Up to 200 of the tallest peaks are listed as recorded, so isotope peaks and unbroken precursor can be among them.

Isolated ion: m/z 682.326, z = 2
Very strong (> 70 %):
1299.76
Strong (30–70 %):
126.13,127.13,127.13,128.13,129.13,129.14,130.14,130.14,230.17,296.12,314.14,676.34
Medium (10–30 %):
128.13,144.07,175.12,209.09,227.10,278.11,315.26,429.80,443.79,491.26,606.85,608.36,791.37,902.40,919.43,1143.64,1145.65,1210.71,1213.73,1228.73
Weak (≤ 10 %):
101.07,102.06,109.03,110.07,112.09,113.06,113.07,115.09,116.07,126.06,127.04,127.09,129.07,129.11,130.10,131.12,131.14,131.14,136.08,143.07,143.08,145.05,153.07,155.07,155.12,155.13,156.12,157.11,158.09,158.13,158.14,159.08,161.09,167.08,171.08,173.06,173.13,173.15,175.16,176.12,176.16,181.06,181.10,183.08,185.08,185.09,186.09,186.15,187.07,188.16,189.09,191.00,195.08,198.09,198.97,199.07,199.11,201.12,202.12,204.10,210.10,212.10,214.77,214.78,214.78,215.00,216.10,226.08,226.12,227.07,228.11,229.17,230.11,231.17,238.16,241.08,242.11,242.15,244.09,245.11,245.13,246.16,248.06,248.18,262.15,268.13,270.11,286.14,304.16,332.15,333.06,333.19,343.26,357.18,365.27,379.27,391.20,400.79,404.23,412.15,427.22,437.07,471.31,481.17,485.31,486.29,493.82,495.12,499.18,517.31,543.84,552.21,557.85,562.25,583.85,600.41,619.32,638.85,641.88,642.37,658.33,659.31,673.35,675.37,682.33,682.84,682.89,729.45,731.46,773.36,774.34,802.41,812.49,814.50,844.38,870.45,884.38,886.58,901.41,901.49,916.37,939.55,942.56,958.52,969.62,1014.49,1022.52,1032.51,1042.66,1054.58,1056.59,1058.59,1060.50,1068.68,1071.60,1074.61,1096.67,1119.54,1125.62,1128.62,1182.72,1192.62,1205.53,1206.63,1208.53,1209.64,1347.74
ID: [+42.0106]-TTSLQDGQSAASR (0.99)
Theoretical neutral mass: 1362.6375 Da
Backbone bonds with an ion: 12 of 12
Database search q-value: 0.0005
Protein: Growth factor receptor-bound protein 14 (GRB14, Q14449)
Taxon: Homo sapiens
Precursor neutral mass: 1362.637 Da
What each peak is: 101.07 = Q immonium; 112.09 = R-17 immonium; 116.07 = a1; 126.13 = reporter; 127.13 = reporter; 127.13 = reporter; 128.13 = reporter; 128.13 = reporter; 129.11 = R immonium; 129.13 = reporter; 129.14 = reporter; 130.14 = reporter; 130.14 = reporter; 131.14 = reporter; 131.14 = reporter; 144.07 = b1; 157.11 = y1-18; 158.09 = y1-17; 175.12 = y1; 176.12 = y1 13C; 212.10 = int. SAA-18; 227.10 = b2-18; 228.11 = b2-18 13C; 230.11 = int. SAA; 245.11 = b2; 245.13 = y2-17; 262.15 = y2; 314.14 = b3-18; 332.15 = b3; 333.19 = y3; 357.18 = int. LQD; 404.23 = y4; 427.22 = b4-18; 491.26 = y5; 619.32 = y6; 658.33 = y7-18; 659.31 = y7-17; 676.34 = y7; 682.33 = parent(2+); 682.84 = parent(2+) 13C; 773.36 = y8-18; 774.34 = y8-17; 791.37 = y8; 901.41 = y9-18; 902.40 = y9-17; 919.43 = y9; 1014.49 = y10-18; 1032.51 = y10; 1119.54 = y11

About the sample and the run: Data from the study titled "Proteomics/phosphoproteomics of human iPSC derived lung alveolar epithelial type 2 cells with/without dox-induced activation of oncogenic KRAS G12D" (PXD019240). The sample originates from Homo sapiens. Sample conditions: strain: iPSC line with NKX2-1 GFP and SFTPC tdTomato reporters; material: iPSC-derived alveolar epithelial type 2 cells; genotype: doxycycline-inducible KRAS G12D in AAVS1; extract: whole proteome; tmt mix: doxycycline vs vehicle. Protein digestion was performed with trypsin. Acquisition instrument: Q Exactive HF-X. Note that fragments of known charge are reported as if singly charged.